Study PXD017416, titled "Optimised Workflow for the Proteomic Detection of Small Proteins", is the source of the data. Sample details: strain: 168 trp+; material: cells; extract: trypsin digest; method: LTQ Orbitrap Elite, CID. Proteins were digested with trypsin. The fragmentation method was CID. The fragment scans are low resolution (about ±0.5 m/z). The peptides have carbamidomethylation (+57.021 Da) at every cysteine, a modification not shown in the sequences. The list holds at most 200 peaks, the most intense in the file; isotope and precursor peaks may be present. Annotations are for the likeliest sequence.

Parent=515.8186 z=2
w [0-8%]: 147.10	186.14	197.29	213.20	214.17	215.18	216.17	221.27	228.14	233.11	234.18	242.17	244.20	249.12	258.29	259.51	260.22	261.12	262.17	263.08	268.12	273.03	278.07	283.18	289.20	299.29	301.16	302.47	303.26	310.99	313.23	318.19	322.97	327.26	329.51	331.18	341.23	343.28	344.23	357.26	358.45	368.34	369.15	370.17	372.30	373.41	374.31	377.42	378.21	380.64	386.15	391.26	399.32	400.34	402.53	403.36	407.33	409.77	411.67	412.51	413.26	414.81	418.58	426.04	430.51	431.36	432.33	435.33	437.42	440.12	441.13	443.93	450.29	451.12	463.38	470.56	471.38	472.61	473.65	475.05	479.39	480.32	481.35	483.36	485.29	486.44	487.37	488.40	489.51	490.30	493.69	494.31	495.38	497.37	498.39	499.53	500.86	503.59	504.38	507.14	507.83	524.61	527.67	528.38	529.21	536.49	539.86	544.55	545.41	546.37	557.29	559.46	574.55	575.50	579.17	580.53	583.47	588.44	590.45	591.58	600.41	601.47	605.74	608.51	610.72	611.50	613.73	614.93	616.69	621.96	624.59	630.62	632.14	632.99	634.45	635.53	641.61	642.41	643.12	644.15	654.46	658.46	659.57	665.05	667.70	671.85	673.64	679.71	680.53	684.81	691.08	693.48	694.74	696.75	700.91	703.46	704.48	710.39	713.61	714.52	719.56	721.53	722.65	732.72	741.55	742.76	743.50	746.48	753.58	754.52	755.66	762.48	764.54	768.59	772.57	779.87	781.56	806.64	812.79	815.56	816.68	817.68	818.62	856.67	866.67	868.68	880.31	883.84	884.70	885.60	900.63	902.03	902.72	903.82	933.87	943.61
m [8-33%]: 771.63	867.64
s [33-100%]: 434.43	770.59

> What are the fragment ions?
260.22 y2 +LK; 373.41 y3 +I; 600.41 y5 +NI; 713.61 y6 +L; 770.59 y7 +G; 867.64 y8 +P; 434.43 y8^2+; 261.12 b2 +YP; 318.19 b3 +G; 431.36 b4 +L; 884.70 b8; 233.11 a2; 403.36 a4; 507.14 p-H2O^2+; 374.31 y3 13C; 601.47 y5 13C; 714.52 y6 13C; 771.63 y7 13C; 868.68 y8 13C; 885.60 b8 13C

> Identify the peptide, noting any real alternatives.
YPGLNIILK, 99%